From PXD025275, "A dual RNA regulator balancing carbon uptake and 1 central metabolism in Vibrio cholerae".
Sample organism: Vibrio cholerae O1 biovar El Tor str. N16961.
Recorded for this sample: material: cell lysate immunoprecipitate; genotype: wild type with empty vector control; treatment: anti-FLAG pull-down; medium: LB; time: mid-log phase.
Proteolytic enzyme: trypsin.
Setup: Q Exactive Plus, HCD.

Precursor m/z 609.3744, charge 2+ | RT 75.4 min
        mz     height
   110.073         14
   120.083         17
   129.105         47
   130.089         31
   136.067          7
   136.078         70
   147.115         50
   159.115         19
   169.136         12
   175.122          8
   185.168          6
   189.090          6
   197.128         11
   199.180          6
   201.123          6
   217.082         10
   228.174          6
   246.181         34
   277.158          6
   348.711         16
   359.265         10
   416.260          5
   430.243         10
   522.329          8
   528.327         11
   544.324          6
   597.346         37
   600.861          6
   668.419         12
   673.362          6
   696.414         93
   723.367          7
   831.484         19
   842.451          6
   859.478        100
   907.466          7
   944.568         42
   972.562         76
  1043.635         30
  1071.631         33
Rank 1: RANVGVVYLVK (0.99)
Mass error: +4.1 ppm | Explained intensity: 75% | Bond coverage: 5 of 10 | From protein: Na(+)-translocating NADH-quinone reductase subunit C (nqrC, P0C6E0) | Position in protein: 118-128 | Species: Vibrio cholerae | Measured neutral mass: 1216.734 Da | Order not shown by the fragments: R1-V6
Explained peaks: y1-NH3 (130.089) | immonium Y (136.078) | y1 (147.115) | y2 (246.181) | b7++ (348.711) | y3 (359.265) | b8++ (430.243) | y4 (522.329) | b6 (597.346) | precursor-NH3++ (600.861) | a7 (668.419) | b7 (696.414) | a8 (831.484) | b8-NH3 (842.451) | b8 (859.478) | a9 (944.568) | b9 (972.562) | a10 (1043.635) | b10 (1071.631)